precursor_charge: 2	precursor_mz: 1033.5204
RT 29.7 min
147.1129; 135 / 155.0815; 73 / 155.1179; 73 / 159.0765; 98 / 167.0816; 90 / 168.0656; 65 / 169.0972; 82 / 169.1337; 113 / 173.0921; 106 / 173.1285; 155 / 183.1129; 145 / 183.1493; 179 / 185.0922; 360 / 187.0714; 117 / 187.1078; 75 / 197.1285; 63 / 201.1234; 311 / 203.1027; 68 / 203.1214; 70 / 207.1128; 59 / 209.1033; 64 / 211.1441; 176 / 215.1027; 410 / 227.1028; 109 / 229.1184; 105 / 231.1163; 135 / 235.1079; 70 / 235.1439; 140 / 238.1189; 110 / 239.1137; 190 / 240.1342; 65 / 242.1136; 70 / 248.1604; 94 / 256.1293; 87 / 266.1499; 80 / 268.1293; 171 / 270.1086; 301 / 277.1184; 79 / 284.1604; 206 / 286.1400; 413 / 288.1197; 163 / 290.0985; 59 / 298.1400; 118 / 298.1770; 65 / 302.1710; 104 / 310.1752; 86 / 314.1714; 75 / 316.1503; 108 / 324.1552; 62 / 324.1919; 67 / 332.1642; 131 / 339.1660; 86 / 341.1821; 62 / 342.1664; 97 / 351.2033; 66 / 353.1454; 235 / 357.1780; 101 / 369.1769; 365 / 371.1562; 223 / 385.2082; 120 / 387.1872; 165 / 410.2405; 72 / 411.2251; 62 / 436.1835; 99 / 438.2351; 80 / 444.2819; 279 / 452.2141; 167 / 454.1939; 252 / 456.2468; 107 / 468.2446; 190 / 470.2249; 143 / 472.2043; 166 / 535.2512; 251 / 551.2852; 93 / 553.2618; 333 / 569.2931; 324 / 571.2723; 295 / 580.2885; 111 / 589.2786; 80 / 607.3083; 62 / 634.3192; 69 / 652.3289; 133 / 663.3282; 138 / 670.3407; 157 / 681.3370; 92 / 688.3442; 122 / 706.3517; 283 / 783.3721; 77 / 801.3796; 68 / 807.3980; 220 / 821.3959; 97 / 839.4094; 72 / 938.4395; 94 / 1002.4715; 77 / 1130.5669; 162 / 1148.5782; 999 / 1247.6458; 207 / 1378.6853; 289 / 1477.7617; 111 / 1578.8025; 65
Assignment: VDATTTVMVPLMTHTGTYK (very high, 99%)
PTMs: none; Molecular formula: C90H148N22O29S2; Theoretical neutral mass: 2065.0224 Da; Error: +1.9 ppm; Matched intensity: 46%; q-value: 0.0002; Measured neutral mass: 2065.026 Da
Marked peaks:
147.1129 → y_1 +K
310.1752 → y_2 +Y
411.2251 → y_3 +T
468.2446 → y_4 +G
569.2931 → y_5 +T
706.3517 → y_6 +H
807.3980 → y_7 +T
938.4395 → y_8 +M
1148.5782 → y_10 +PL
1247.6458 → y_11 +V
1378.6853 → y_12 +M
1477.7617 → y_13 +V
1578.8025 → y_14 +T
215.1027 → b_2 +VD
286.1400 → b_3 +A
387.1872 → b_4 +T
589.2786 → b_6 +TT
551.2852 → y_5-H2O
1130.5669 → y_10-H2O
681.3370 → y_12-NH3^2
268.1293 → b_3-H2O
369.1769 → b_4-H2O
470.2249 → b_5-H2O
571.2723 → b_6-H2O
670.3407 → b_7-H2O
801.3796 → b_8-H2O
187.1078 → a_2
270.1086 → DAT-H2O internal
284.1604 → TTV-H2O internal
288.1197 → DAT internal
302.1710 → TTV internal
332.1642 → TVM internal
580.2885 → PLMTH internal

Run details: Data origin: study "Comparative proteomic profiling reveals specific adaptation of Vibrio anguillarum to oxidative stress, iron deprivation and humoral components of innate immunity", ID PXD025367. Recorded for this sample: organism: Vibrio anguillarum. Proteins were digested with trypsin. The measurements used Q Exactive as the mass spectrometer and HCD for fragmentation.